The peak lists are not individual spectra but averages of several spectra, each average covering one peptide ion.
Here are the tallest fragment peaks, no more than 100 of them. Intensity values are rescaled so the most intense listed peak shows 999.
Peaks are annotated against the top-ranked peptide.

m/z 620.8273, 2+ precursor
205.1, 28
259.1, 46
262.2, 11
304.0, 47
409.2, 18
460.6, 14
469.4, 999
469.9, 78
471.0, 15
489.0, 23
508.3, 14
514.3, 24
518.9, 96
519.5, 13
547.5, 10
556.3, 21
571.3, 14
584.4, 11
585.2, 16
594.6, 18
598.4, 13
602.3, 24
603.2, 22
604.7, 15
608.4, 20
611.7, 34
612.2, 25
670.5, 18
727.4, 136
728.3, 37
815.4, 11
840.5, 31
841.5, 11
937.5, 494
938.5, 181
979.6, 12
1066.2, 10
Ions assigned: y2 262.2, y3 409.2, y4 556.3, y6 727.4, y7 840.5, y8 937.5, y8(2+) 469.4, y9(2+) 518.9, b2 205.1, b5 514.3, b6 571.3, precursor-H2O(2+) 611.7, y6 iso1 728.3, y7 iso1 841.5, y8 iso1 938.5
Likeliest peptide: FGVPIGNFFSR (confident)
Protein: Alanine--tRNA ligase (ala1, O13914) | Protein's organism: Schizosaccharomyces pombe

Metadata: Origin (species): Schizosaccharomyces pombe. Fragmentation | CID. Low-resolution MS/MS; allow 0.5 m/z on fragment masses.